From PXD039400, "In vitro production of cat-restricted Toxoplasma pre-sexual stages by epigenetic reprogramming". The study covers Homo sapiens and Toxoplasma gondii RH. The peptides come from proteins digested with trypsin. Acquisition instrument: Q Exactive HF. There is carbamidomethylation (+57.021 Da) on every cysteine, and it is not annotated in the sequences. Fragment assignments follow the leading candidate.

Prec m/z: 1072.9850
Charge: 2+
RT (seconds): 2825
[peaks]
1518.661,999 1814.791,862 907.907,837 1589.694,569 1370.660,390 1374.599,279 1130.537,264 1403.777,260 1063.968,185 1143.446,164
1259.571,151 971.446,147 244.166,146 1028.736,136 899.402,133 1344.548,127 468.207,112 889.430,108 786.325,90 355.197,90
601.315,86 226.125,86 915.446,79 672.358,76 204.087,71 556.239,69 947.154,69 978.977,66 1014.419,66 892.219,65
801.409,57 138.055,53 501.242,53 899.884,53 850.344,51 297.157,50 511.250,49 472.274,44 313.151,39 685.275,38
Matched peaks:
244.17  y(2) +PK
472.27  y(4) +VE
601.32  y(5) +E
672.36  y(6) +A
801.41  y(7) +E
915.45  y(8) +N
1130.54  y(10) +TN
1259.57  y(11) +E
1374.60  y(12) +D
1518.66  y(14) +GS
1589.69  y(15) +A
1814.79  y(18) +PGA
907.91  y(18)^2
1344.55  b(14)
355.20  y(3)-H2O
899.40  y(18)-NH3^2
313.15  b(3)-H2O
468.21  b(5)-NH3
1063.97  prec-H2O^2
297.16  PGAA internal
Candidates, best first:
1. QTTPGAAGSDETNNEAEVEPK, 99%
Molecular formula: C86H137N25O39
Explained intensity: 71%
Bonds covered: 12 of 20
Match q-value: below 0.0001
Protein match: Chloroquine resistance marker (BN1205_068900, B9Q8D8)
Organism: Toxoplasma gondii